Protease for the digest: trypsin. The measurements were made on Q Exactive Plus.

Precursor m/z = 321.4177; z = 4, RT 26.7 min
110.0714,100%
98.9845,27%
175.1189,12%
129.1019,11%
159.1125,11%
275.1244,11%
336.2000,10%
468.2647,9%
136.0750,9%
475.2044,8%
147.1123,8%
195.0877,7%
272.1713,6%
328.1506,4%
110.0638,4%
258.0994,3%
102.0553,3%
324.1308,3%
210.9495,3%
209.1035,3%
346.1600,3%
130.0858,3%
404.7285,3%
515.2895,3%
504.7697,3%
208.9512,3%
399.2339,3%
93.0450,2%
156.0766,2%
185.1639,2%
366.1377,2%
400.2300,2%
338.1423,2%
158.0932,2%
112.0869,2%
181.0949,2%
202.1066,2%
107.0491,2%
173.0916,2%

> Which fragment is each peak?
{"y1": 175.1189, "y2": 272.1713, "y6²⁺": 336.2000, "y7²⁺": 404.7285, "y9²⁺": 504.7697, "b2": 275.1244, "b3": 346.1600, "b4": 475.2044, "y1-NH3": 158.0932, "y4-NH3": 468.2647, "b3-H2O": 328.1506, "internal HA": 209.1035, "internal HAE": 338.1423, "internal SVGR": 400.2300, "imm. E": 102.0553, "imm. H": 110.0714, "imm. R-NH3": 112.0869}

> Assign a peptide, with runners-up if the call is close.
#1 HHAEHSVGRPR | 0.99

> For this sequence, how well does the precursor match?
The theoretical m/z is 321.4183, which gives an error of -1.7 ppm.

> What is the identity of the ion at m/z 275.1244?
You are looking at b2 at m/z 275.1244, which corresponds to the first 2 residues (HH), charge 1+.

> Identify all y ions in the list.
y1, y2, y6, y7 and y9.

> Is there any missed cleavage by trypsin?
No missed sites.